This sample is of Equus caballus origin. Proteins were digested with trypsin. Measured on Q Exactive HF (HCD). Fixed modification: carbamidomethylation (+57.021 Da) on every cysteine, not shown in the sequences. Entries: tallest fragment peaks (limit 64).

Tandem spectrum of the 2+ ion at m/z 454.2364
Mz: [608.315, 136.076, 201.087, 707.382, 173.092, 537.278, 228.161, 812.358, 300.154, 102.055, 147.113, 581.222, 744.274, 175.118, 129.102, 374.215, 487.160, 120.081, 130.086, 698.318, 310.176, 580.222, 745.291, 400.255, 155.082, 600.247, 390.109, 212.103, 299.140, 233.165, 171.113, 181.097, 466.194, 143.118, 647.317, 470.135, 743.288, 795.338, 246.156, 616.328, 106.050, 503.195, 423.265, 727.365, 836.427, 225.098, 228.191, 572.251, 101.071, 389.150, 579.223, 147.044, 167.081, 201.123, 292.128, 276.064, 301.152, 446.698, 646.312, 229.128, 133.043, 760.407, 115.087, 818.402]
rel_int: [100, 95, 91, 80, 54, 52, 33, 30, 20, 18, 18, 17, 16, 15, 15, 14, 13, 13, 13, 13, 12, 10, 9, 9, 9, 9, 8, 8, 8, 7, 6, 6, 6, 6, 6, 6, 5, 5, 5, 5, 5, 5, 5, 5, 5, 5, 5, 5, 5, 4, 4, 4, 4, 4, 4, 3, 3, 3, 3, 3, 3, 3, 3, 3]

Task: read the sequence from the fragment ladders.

The neutral mass is 906.458 Da for the 2+ precursor at m/z 454.2364.

In the y series, reading runs from the C-terminus and begins at water plus a proton (19.018):
y1 175.118: +156.100 = R
y2 246.156: +71.038 = A
y3 374.215: +128.059 = Q
y4 537.278: +163.063 = Y
y5 608.315: +71.037 = A
y6 707.382: +99.067 = V
y7 836.427: +129.045 = E
The whole peptide (MH+) lies 71.04 above the last y ion, matching A

From a start of one proton (1.007), the b ions read from the N-terminal end:
b2 201.087: +200.080 = a gap (could be A + E, in either order)
b3 300.154: +99.067 = V

The matched peptide is AEVAYQAR, calculated mass 906.456 Da.

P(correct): 0.99
Fragment annotation:
101.071 → immonium Q
102.055 → immonium E
136.076 → immonium Y
143.118 → internal VA-CO
171.113 → internal VA
173.092 → a(2)
175.118 → y(1)
201.087 → b(2)
229.128 → y(2)-NH3
246.156 → y(2)
292.128 → internal YQ
300.154 → b(3)
374.215 → y(3)
537.278 → y(4)
608.315 → y(5)
707.382 → y(6)
836.427 → y(7)